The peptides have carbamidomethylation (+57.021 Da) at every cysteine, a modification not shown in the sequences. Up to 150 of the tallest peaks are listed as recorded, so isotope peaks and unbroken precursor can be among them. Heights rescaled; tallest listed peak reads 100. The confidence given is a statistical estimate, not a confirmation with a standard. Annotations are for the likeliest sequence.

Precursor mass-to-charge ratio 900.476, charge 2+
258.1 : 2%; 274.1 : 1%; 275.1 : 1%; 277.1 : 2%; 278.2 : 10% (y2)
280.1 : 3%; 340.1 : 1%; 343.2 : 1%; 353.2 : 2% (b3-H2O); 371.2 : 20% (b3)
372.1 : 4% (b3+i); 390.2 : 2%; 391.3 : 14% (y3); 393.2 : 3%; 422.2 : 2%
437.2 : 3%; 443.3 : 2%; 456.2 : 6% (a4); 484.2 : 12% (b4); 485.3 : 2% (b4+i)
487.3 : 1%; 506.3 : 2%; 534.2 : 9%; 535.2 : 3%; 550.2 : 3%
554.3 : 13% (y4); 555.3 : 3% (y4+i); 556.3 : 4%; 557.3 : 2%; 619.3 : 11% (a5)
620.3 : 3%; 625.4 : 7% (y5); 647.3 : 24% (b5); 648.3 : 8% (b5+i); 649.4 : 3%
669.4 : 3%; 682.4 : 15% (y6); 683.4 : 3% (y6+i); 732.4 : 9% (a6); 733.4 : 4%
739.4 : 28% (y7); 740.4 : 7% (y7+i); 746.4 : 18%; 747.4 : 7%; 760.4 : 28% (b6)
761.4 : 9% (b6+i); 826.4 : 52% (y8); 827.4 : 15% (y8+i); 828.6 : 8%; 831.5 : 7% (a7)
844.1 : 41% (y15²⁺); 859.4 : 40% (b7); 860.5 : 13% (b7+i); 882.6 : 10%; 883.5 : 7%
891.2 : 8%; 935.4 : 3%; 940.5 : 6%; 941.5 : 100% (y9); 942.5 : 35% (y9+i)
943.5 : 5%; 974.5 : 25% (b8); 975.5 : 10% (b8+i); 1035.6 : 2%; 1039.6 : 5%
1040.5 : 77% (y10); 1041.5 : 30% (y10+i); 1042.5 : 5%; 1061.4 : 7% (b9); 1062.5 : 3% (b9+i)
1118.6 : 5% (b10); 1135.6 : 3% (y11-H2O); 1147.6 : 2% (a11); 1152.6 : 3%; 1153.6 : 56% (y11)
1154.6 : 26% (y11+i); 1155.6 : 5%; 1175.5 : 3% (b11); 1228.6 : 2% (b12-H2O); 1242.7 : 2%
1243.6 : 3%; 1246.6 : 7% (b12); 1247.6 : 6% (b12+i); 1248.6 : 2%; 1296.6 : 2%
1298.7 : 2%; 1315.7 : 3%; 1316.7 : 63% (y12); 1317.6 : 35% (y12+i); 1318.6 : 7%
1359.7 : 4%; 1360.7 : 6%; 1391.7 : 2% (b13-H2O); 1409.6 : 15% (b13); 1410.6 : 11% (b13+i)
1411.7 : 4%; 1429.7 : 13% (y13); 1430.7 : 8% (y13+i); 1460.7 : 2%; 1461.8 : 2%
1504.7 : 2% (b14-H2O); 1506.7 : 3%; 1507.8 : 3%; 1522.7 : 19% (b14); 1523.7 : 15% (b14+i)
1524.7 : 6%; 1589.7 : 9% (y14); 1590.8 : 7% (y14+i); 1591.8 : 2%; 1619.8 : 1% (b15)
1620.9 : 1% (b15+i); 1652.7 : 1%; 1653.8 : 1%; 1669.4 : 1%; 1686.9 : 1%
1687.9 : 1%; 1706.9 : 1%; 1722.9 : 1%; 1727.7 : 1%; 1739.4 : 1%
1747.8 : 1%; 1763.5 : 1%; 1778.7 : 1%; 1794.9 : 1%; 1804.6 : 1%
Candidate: LPCIYLVDSGGAYLPR(+6.02)
Estimated probability: 99%
PTMs: a heavy SILAC label on R16; Elemental formula: C76[13C]6H128N20O23S; Monoisotopic mass: 1798.9383 Da; Intensity explained: 83%; Cleavages seen: 15 of 15; Protein match: Methylcrotonoyl-CoA carboxylase beta chain, mitochondrial (MCCC2, Q9HCC0); Position in protein: 165-180; Observed mass: 1798.937 Da

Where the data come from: The sample derives from Homo sapiens. Sample conditions: strain: 293T; material: cell lysate; extract: streptavidin affinity purification. For digestion, trypsin was used. MS instrument: LTQ Orbitrap Velos. Fragments were measured at unit resolution, so match them within 0.5 m/z.